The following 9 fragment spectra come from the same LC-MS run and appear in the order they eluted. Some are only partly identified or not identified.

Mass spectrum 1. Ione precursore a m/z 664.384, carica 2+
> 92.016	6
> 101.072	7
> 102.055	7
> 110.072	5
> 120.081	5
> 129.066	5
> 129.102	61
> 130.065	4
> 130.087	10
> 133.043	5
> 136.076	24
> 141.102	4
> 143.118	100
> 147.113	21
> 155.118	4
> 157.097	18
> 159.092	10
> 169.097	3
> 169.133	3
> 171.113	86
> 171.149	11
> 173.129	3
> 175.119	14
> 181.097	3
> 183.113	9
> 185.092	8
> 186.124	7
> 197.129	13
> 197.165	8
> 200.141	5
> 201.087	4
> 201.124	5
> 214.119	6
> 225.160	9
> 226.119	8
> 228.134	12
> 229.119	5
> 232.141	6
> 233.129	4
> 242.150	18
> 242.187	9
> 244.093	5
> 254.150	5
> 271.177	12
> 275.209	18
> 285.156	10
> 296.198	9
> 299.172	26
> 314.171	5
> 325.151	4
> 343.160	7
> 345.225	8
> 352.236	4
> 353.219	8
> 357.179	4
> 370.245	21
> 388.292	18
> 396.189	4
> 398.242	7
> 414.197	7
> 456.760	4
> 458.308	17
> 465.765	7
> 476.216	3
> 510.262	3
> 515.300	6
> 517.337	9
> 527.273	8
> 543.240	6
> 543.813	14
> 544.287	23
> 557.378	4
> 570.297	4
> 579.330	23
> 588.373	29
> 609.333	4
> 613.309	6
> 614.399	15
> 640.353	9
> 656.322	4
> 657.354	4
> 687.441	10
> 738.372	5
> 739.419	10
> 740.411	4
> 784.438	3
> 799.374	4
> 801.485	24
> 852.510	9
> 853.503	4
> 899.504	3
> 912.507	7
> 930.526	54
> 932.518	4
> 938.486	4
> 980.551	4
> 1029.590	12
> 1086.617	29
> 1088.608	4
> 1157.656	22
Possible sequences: {"GLAGVENVAELKK": 0.99}
What each peak is:
mz,ion
101.07,internal AG-CO
102.06,Imm-E
129.07,internal AG
129.10,y1-H2O
130.09,y1-NH3
143.12,a2
147.11,y1
157.10,internal GV
171.11,b2
186.12,internal NV-CO
201.09,internal AE
201.12,internal VE-CO
214.12,internal NV
228.13,internal AGV
229.12,internal VE
242.15,b3
242.19,internal LK
244.09,internal EN
271.18,a4
275.21,y2
285.16,internal NVA
299.17,b4
314.17,internal AEL
325.15,internal VEN-H2O
343.16,internal VEN
357.18,internal AGVE
370.25,a5
388.29,y3
398.24,b5
414.20,internal ENVA
456.76,y8-H2O^2
465.77,y8^2
515.30,y9^2
517.34,y4
543.81,y10^2
579.33,y11^2
588.37,y5
687.44,y6
801.49,y7
912.51,y8-H2O
930.53,y8
1029.59,y9
1086.62,y10
1157.66,y11

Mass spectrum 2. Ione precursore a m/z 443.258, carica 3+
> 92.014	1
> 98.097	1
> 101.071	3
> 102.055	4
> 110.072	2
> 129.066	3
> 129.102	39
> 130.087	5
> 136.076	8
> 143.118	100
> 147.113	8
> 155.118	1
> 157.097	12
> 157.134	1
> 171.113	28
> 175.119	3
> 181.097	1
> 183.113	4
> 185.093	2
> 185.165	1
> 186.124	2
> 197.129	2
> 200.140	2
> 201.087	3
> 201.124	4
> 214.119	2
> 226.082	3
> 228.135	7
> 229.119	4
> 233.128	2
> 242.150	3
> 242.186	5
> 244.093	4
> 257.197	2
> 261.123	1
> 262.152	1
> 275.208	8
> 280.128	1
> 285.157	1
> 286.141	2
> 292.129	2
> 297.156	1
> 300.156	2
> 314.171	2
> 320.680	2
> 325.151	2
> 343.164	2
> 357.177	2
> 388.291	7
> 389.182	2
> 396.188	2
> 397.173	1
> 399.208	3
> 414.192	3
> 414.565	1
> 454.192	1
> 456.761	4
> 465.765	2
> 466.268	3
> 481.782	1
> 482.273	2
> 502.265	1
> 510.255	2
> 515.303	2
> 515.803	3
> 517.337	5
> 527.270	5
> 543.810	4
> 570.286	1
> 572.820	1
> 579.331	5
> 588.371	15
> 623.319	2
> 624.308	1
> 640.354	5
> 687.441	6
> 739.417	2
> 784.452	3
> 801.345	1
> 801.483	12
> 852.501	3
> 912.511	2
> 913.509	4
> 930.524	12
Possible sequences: {"GLAGVENVAELKK": 0.99}
What each peak is:
mz,ion
101.07,internal AG-CO
102.06,Imm-E
129.07,internal AG
129.10,y1-H2O
130.09,y1-NH3
143.12,a2
147.11,y1
157.10,internal GV
171.11,b2
186.12,internal NV-CO
201.09,internal AE
201.12,internal VE-CO
214.12,internal NV
226.08,internal EN-H2O
228.14,internal AGV
229.12,internal VE
242.15,b3
242.19,internal LK
244.09,internal EN
257.20,y2-H2O
275.21,y2
285.16,internal NVA
286.14,internal GVE
300.16,internal VAE
314.17,internal AEL
325.15,internal VEN-H2O
343.16,internal VEN
357.18,internal AGVE
388.29,y3
456.76,y8-H2O^2
465.77,y8^2
515.30,y9^2
515.80,y9^2+i
517.34,y4
543.81,y10^2
579.33,y11^2
588.37,y5
623.32,b7-H2O
687.44,y6
784.45,y7-NH3
801.48,y7
912.51,y8-H2O
930.52,y8

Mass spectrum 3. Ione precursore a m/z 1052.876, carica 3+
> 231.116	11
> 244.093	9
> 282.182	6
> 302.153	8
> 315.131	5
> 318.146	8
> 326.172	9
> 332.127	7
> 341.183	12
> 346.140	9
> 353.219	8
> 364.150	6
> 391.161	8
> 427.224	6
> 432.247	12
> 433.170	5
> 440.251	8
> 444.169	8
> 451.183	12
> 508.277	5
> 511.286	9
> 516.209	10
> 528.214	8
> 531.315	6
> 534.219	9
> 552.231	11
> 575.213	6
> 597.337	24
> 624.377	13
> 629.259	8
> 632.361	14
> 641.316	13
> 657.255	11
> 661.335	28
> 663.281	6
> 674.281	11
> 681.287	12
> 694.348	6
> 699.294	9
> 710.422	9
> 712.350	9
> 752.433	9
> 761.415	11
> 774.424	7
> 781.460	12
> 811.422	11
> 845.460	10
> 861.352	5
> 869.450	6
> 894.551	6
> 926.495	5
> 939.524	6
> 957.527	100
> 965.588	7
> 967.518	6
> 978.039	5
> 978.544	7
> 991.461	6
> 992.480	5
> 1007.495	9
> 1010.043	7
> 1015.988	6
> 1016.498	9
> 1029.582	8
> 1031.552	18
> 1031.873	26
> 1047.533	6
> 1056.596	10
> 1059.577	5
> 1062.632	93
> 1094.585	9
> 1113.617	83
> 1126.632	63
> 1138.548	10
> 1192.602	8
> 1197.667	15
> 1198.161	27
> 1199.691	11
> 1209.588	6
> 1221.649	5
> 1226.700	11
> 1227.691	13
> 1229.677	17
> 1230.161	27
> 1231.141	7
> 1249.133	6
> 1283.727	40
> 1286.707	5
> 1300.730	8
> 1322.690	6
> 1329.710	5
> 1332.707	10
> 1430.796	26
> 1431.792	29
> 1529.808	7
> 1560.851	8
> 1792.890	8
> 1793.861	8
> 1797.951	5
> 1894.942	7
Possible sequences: {"TSFDTFPDKVAIQLNDTHPALAIPELM(ox)R": 0.90}
What each peak is:
mz,ion
318.15,b3-H2O
433.17,b4-H2O
451.18,b4
534.22,b5-H2O
552.23,b5
597.34,y5-CH4SO
661.34,y5
681.29,b6-H2O
699.29,b6
710.42,y6-CH4SO
774.42,y6
781.46,y7-CH4SO
845.46,y7
965.59,y9-CH4SO
978.04,y18-CH4SO^2
978.54,y18-CH4SO^2+i
1007.50,b18-NH3^2
1010.04,y18^2
1015.99,b18^2
1016.50,b18^2+i
1029.58,y9
1059.58,y19^2
1062.63,y10-CH4SO
1126.63,y10
1138.55,b10
1197.67,y22-CH4SO^2
1198.16,y22-CH4SO^2+i
1199.69,y11-CH4SO
1209.59,b11
1229.68,y22^2
1529.81,y14-CH4SO
1792.89,b16
Probable second peptide in the scan: VMAENEFGIGVPVETVDAVK [z=2] - b2 231.12, b3 302.15, y4 432.25, y5 531.32, y6 632.36, b6 674.28, y9 957.53, b9 991.46, y10 1056.60, y11 1113.62, y12 1226.70, y13 1283.73, y14 1430.80

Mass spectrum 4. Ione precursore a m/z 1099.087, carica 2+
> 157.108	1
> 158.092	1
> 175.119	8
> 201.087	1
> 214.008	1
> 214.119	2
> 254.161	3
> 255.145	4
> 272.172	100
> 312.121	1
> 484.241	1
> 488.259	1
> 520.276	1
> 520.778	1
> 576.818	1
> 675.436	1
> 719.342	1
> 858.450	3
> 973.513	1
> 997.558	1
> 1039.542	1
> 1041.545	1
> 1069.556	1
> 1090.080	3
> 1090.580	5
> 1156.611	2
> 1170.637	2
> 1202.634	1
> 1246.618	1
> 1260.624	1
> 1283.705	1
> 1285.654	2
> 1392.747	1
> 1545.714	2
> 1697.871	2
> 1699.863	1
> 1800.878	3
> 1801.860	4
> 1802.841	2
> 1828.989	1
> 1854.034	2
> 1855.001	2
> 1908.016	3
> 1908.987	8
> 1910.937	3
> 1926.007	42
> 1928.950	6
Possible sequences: {"RPFTQNLGLEELGIELDPR": 0.90}
What each peak is:
mz,ion
157.11,y1-H2O
158.09,y1-NH3
175.12,y1
254.16,b2
255.15,y2-NH3
272.17,y2
1090.08,precursor-H2O^2
1090.58,precursor-NH3^2
1156.61,b10
1285.65,b11
1908.99,b17-NH3
1926.01,b17

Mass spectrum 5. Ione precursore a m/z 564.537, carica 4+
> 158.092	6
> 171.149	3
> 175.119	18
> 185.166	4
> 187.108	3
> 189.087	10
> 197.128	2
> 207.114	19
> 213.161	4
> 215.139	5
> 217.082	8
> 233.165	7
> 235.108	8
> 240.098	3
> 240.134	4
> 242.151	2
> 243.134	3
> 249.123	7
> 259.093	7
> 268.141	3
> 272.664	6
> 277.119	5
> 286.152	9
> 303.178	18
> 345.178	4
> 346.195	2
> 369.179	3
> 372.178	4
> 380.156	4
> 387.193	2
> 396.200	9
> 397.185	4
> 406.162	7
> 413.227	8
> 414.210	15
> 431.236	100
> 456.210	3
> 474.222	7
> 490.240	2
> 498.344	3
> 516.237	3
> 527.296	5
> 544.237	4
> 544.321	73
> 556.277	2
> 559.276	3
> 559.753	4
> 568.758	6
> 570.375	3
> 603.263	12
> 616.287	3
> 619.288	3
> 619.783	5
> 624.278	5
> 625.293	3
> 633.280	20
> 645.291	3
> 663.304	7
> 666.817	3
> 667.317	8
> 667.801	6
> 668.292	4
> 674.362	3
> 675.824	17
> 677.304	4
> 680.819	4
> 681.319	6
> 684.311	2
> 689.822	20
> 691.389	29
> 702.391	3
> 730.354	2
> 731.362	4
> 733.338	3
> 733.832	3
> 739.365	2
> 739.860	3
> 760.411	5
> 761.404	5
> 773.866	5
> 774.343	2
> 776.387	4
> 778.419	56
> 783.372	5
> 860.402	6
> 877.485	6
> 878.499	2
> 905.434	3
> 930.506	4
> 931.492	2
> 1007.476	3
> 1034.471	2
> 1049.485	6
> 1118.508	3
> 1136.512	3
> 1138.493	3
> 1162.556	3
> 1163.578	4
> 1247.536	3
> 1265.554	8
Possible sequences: {"SEKEEKEFEELVSFIQQR": 0.99}
What each peak is:
mz,ion
158.09,y1-NH3
175.12,y1
185.17,internal LV-CO
187.11,internal VS
189.09,a2
207.11,internal SF-CO
213.16,internal LV
215.14,internal EL-CO
217.08,b2
235.11,internal SF
242.15,internal IQ
243.13,internal EL
249.12,internal EF-CO
259.09,internal EE
272.66,y4^2
277.12,internal EF
286.15,y2-NH3
303.18,y2
345.18,b3
346.20,y5^2
372.18,internal EEL
406.16,internal EFE
413.23,y3-H2O
414.21,y3-NH3
431.24,y3
456.21,b4-H2O
474.22,b4
527.30,y4-NH3
544.32,y4
559.75,b9-H2O^2
568.76,b9^2
603.26,b5
624.28,b10-H2O^2
633.28,b10^2
674.36,y5-NH3
680.82,b11-H2O^2
681.32,b11-H2O^2+i
689.82,b11^2
691.39,y5
730.35,b12-H2O^2
731.36,b6
739.37,b12^2
739.86,b12^2+i
760.41,y6-H2O
773.87,b13-H2O^2
778.42,y6
860.40,b7
877.49,y7
1007.48,b8
1118.51,b9-H2O
1136.51,b9
1247.54,b10-H2O
1265.55,b10

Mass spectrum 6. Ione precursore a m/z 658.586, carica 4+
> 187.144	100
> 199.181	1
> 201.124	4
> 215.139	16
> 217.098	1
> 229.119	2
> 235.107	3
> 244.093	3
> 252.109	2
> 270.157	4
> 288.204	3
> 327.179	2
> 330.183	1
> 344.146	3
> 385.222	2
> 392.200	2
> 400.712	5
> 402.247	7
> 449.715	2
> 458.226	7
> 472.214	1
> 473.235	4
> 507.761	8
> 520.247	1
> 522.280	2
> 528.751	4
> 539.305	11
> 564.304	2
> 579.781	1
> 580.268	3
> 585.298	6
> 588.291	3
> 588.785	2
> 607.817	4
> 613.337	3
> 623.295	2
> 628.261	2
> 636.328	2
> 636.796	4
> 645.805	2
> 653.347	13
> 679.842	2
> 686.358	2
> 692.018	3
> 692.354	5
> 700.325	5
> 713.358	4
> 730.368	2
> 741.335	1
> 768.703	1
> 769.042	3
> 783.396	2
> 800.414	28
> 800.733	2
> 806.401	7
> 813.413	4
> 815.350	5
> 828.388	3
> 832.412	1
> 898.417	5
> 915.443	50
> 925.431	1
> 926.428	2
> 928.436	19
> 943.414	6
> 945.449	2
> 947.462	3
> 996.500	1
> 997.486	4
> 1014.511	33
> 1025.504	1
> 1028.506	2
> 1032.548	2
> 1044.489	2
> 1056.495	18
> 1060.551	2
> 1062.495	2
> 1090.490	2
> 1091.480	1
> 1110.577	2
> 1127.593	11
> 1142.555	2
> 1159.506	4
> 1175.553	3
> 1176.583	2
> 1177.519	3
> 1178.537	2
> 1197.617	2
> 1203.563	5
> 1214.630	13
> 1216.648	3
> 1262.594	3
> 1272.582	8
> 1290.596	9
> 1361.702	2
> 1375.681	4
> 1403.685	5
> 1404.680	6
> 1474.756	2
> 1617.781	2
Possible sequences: {"TILDDLRAEDQFSLVDFNHNIR": 0.99}
What each peak is:
mz,ion
187.14,a2
201.12,internal SL
215.14,b2
217.10,internal FS-H2O
229.12,internal LD
235.11,internal FS
244.09,internal DQ
252.11,internal NH
270.16,y4^2
288.20,y2
327.18,y5^2
344.15,internal LDD
385.22,y3-NH3
392.20,y6-NH3^2
400.71,y6^2
402.25,y3
449.72,y7-NH3^2
458.23,y7^2
472.21,internal RAED
507.76,y8^2
522.28,y4-NH3
539.31,y4
564.30,y9^2
607.82,y10^2
636.33,y5-NH3
653.35,y5
692.02,y17^3
692.35,y17^3+i
730.37,y18^3
768.70,y19^3
769.04,y19^3+i
783.40,y6-NH3
800.41,y6
806.40,y20^3
898.42,y7-NH3
915.44,y7
996.50,y8-H2O
997.49,y8-NH3
1014.51,y8
1110.58,y9-NH3
1127.59,y9
1214.63,y10
1361.70,y11

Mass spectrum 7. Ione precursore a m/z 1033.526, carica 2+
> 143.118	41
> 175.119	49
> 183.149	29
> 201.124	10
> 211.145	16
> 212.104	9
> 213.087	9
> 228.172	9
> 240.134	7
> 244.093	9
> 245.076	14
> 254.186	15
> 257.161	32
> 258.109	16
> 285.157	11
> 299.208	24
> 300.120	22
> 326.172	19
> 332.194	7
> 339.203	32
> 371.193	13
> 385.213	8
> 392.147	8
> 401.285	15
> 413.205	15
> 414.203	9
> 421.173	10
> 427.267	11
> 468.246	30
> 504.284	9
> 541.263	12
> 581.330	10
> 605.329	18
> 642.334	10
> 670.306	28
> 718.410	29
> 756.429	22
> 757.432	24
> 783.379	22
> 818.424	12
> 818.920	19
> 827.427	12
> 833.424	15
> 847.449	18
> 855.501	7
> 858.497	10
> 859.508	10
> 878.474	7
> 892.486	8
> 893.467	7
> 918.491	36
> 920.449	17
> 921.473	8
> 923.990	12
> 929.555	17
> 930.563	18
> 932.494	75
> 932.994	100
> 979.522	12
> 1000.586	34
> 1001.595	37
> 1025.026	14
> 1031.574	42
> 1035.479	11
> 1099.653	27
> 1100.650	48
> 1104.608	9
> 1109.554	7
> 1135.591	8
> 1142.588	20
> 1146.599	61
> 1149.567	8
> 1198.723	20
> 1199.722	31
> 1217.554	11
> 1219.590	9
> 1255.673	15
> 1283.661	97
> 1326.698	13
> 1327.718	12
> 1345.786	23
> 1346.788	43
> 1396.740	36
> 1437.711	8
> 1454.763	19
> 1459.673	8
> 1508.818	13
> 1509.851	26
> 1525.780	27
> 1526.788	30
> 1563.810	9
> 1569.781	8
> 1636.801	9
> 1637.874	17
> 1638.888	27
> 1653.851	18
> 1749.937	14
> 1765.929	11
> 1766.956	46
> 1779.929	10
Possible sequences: {"SDPIQELHDLAEITTLDR": 0.99}
What each peak is:
mz,ion
175.12,y1
300.12,b3
326.17,internal DPI
339.20,internal PIQ
371.19,internal IQE
413.21,b4
468.25,internal PIQE
504.28,y4
541.26,b5
581.33,internal PIQEL
605.33,y5
642.33,y11^2
670.31,b6
718.41,y6
818.42,y14-H2O^2
818.92,y14-NH3^2
827.43,y14^2
847.45,y7
918.49,y8
920.45,b8
923.99,y16-NH3^2
932.49,y16^2
932.99,y16^2+i
1031.57,y9
1035.48,b9
1146.60,y10
1219.59,b11
1283.66,y11
1396.74,y12
1525.78,y13
1526.79,y13+i
1636.80,y14-NH3
1653.85,y14

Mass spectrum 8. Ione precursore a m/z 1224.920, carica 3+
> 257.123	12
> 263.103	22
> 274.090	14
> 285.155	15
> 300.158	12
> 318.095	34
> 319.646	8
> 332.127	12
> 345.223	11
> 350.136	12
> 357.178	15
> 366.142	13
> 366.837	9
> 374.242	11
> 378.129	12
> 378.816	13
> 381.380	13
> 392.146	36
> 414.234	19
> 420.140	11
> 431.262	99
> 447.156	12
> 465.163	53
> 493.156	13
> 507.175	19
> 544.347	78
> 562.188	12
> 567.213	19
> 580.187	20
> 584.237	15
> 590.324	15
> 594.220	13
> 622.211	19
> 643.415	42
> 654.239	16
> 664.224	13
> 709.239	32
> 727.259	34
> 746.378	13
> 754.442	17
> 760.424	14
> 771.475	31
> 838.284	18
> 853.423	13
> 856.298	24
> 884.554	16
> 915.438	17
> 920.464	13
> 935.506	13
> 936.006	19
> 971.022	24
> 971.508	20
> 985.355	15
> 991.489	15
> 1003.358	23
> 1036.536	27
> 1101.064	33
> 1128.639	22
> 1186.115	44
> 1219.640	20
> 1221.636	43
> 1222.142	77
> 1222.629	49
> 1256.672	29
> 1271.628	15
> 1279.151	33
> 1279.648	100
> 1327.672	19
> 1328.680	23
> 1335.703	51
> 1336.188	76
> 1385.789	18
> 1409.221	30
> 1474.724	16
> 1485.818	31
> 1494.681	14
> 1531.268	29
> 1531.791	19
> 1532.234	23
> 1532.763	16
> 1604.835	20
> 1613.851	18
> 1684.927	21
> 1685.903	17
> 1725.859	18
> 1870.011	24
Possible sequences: {"FSDDFDEFLDAGIEMAGQAQTKEDQIQVIGNLK": 0.98}
What each peak is:
mz,ion
257.12,internal AGQ
263.10,internal DF
285.16,internal IGN
300.16,internal LDA
318.10,internal SDD
332.13,b3-H2O
350.14,b3
357.18,internal DQI
374.24,y3
378.13,internal DDF
392.15,internal FDE
414.23,y4-NH3
431.26,y4
447.16,b4-H2O
465.16,b4
493.16,internal DDFD
507.18,internal DFDE
544.35,y5
594.22,b5-H2O
643.42,y6
709.24,b6-H2O
727.26,b6
754.44,y7-NH3
771.48,y7
838.28,b7-H2O
856.30,b7
884.55,y8
935.51,y17^2
936.01,y17^2+i
971.02,y18^2
985.36,b8-H2O
1003.36,b8
1036.54,y19^2
1101.06,y20^2
1186.12,y22^2
1221.64,y23^2
1222.14,y23^2+i
1256.67,y11
1279.15,y24^2
1335.70,y25^2
1409.22,y26^2
1485.82,y13
1531.27,y28^2
1684.93,y15
1870.01,y17

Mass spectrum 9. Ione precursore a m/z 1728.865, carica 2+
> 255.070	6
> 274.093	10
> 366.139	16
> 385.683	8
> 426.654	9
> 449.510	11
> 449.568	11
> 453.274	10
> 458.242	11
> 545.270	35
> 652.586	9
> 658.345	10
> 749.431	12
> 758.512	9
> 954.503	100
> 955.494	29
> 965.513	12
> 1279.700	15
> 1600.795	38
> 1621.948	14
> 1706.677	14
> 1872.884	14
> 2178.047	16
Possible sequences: {"AATAPLLEAVDNLSAFASNPEFSSVPAQISPEGR": 0.60}
What each peak is:
mz,ion
453.27,internal PLLE
458.24,y4
545.27,y5
658.35,y6
749.43,b8-H2O
954.50,y9
1279.70,b13
1600.80,y15
1872.88,y18
2178.05,y21

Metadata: Taxonomy: Sus scrofa domesticus. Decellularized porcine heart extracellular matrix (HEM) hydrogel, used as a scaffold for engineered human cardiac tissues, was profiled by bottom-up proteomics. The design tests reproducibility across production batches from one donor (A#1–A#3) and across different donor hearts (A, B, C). Recorded for this sample: material: decellularized heart extracellular matrix hydrogel. The sample was digested using trypsin. Mass spectrometer Q Exactive HF, fragmentation HCD.